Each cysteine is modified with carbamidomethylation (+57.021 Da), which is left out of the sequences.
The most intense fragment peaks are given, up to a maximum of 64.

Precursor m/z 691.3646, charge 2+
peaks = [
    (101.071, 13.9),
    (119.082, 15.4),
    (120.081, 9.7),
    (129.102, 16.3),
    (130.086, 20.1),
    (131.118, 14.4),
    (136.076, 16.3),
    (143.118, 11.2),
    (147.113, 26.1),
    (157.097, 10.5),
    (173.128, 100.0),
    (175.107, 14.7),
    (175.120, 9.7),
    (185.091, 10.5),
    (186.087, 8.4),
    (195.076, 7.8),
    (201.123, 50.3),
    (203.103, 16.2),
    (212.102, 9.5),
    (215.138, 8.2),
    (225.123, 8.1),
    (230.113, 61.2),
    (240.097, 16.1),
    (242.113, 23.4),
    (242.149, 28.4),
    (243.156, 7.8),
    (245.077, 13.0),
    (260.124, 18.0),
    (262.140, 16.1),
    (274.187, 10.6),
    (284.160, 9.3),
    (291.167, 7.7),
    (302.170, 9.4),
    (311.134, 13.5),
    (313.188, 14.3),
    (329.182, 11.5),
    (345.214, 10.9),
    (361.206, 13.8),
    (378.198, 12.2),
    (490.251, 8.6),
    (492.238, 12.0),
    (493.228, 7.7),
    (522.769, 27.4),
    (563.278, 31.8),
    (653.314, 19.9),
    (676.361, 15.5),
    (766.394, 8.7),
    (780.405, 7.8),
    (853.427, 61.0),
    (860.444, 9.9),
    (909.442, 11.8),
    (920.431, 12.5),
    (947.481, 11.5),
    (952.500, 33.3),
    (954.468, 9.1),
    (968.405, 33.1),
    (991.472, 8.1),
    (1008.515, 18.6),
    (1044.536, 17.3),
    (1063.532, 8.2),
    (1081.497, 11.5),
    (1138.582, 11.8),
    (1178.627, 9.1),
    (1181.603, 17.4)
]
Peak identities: 147.113 -> y(1) +K; 262.140 -> y(2) +D; 361.206 -> y(3) +V; 490.251 -> y(4) +E; 653.314 -> y(5) +Y; 766.394 -> y(6) +I; 853.427 -> y(7) +S; 952.500 -> y(8) +V; 1181.603 -> y(10) +TQ; 201.123 -> b(2) +SI; 302.170 -> b(3) +T; 129.102 -> y(1)-H2O; 130.086 -> y(1)-NH3; 1063.532 -> y(9)-NH3; 284.160 -> b(3)-H2O; 173.128 -> a(2); 329.182 -> int(TQV); 493.228 -> int(SIYE); 101.071 -> Q immonium; 136.076 -> Y immonium
Assignment: SITQVSIYEVDK, probability 99%
Monoisotopic mass: 1380.7137 Da; Error: +0.7 ppm; Intensity explained: 42%; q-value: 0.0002; Specificity: one end was not made by the enzyme

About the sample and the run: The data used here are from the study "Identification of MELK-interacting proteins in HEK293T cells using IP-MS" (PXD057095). Species sampled: Homo sapiens. Recorded for this sample: strain: HEK293T; material: cell lysate; extract: anti-FLAG immunoprecipitate, 3×FLAG peptide eluate; time: 48 h after transfection. Protease: trypsin. Acquisition: HCD on Q Exactive HF.